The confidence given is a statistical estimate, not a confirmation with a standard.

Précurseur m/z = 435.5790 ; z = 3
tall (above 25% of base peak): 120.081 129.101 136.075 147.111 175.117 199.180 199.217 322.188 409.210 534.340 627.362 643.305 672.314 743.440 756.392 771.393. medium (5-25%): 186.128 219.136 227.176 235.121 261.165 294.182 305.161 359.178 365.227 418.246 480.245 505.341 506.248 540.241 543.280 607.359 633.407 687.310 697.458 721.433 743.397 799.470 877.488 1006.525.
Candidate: LGKEDEVVLFR
Confidence: 99%
Molecular formula: C59H97N15O18
Calculated monoisotopic mass: 1303.7136 Da
Precursor mass error: +1.2 ppm
Observed mass: 1303.715 Da
Residues whose order the peaks leave open: L1-K3, V8-L9
Annotation:
120.081,F immonium
175.117,y1
305.161,y2-NH3
322.188,y2
418.246,y3-NH3
534.340,y4
543.280,b5
633.407,y5
672.314,b6
743.397,a7
771.393,b7
877.488,y7
1006.525,y8

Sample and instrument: The protease used was trypsin.